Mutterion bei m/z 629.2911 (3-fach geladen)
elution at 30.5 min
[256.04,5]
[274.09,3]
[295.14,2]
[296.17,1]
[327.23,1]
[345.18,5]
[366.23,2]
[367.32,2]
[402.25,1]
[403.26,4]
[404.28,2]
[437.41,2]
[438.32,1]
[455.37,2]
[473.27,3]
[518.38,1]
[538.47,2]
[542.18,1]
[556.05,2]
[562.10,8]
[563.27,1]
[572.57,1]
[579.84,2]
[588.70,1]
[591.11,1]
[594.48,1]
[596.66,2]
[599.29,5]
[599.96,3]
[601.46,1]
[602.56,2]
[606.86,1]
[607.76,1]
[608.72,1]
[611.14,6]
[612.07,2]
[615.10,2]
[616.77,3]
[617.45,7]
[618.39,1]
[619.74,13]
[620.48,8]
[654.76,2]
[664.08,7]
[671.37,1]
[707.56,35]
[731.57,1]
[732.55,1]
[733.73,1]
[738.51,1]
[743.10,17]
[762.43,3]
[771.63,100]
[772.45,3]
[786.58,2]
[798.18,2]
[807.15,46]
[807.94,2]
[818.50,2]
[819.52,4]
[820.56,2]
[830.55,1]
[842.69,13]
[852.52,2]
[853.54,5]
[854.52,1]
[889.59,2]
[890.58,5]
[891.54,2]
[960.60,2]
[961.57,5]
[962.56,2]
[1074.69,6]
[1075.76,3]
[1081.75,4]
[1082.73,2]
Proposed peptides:
  DSAAGASEPVGHADTEMIK - 0.99
Mods: none
Calculated mass: 1884.8524 Da
Explained intensity: 61%
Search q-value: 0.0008
Observed mass: 1884.851 Da
Ion assignments: 256.04: b3-H2O; 274.09: b3; 345.18: b4; 473.27: b6; 562.10: y17+++; 599.29: y11++; 664.08: y12++; 707.56: y13++; 743.10: y14++; 771.63: y15++; 807.15: y16++; 842.69: y17++

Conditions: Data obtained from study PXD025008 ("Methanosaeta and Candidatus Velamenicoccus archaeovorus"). Differential ultracentrifugation (10 000 S and 100 S), protein extraction, SDS-PAGE with 10 slices per lane, in-gel trypsin digestion, C18 ZipTip cleanup, Easy-nLC II nano-HPLC with LTQ Orbitrap Velos MS/MS. Experimental condition: run type: fraction series; organism: Methanosaeta and Candidatus Velamenicoccus archaeovorus (enrichment culture); material: cells; medium: methanogenic medium with limonene as carbon source; fraction: gel slice 10. The digestion used trypsin. Acquired on LTQ Orbitrap Velos with CID. Low-resolution MS/MS; allow 0.5 m/z on fragment masses.